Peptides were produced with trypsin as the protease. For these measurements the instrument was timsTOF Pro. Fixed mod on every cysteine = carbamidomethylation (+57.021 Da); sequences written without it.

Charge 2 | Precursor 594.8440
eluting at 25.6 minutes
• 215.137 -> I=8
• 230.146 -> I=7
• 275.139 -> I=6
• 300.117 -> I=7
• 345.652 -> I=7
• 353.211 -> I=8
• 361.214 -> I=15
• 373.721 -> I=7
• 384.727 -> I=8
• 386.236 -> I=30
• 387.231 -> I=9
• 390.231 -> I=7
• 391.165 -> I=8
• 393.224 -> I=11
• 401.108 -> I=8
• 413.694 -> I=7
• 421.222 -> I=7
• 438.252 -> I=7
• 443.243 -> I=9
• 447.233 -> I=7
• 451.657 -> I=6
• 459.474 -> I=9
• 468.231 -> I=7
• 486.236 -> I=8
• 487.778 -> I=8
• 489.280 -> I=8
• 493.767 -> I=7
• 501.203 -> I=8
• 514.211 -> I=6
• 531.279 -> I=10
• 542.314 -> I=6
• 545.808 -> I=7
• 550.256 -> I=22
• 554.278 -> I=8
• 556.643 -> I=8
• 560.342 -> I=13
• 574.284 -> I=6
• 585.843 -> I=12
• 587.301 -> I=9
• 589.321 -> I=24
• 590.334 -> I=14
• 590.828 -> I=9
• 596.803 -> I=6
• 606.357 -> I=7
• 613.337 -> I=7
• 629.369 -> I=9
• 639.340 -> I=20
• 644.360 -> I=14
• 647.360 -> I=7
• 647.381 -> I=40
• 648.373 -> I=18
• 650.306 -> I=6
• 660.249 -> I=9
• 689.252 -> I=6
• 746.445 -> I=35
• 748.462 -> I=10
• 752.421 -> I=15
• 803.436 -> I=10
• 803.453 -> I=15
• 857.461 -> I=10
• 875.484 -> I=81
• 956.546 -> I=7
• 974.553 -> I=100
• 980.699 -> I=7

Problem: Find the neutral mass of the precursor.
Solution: Subtract 1.00728 from the m/z and multiply the result by 2: 1187.673 Da.

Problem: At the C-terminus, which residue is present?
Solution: K, lysine.

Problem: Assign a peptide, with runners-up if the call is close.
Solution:
#1 TLVEVSRSLGK [0.99]

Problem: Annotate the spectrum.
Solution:
215.137,b2
373.721,y7^2+
386.236,y4-H2O
393.224,b7^2+
438.252,y8^2+
443.243,b4
487.778,y9^2+
542.314,b5
560.342,y5
585.843,parent-H2O^2+
629.369,y6-H2O
647.381,y6
746.445,y7
857.461,y8-H2O
875.484,y8
956.546,y9-H2O
974.553,y9